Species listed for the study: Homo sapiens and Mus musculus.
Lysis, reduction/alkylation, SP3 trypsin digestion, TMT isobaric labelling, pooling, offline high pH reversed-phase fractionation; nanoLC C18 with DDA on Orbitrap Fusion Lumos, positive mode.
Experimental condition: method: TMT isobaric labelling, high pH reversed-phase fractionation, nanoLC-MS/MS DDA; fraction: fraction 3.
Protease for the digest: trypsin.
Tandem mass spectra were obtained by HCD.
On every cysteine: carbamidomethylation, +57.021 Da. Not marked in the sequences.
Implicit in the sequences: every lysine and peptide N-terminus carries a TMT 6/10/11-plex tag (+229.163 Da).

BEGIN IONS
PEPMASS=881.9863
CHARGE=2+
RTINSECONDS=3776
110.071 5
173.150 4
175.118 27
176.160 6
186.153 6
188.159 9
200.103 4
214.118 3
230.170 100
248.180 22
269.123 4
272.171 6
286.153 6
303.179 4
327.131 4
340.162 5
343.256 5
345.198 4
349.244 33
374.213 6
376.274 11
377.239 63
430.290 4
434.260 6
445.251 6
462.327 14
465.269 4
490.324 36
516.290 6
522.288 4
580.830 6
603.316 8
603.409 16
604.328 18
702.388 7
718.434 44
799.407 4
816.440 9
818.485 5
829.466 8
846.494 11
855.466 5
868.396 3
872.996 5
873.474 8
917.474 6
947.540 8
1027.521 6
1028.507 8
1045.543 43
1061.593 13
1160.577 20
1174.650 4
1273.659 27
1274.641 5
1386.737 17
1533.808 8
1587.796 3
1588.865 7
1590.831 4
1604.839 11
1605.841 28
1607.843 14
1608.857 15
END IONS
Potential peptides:
  FILDQTNVSAAAQR 99%
PTMs: only the fixed ones
Chemical formula: C74[13C]4H128N21[15N]O24
Mass error: +0.2 ppm
Neutral mass: 1761.958 Da
Cleavage: one end was not made by the enzyme
Fragment matches:
  175.118 y1
  200.103 int AQ
  214.118 int NV
  230.170 intact tag
  286.153 y2-NH3
  303.179 y2
  349.244 a1
  374.213 y3
  377.239 b1
  445.251 y4
  462.327 a2
  490.324 b2
  516.290 y5
  603.316 y6
  603.409 b3
  702.388 y7
  718.434 b4
  799.407 y8-NH3
  816.440 y8
  829.466 b5-NH3
  846.494 b5
  872.996 prec-H2O++
  873.474 prec-NH3++
  917.474 y9
  947.540 b6
  1027.521 y10-H2O
  1028.507 y10-NH3
  1045.543 y10
  1061.593 b7
  1160.577 y11
  1273.659 y12
  1386.737 y13
  1588.865 b13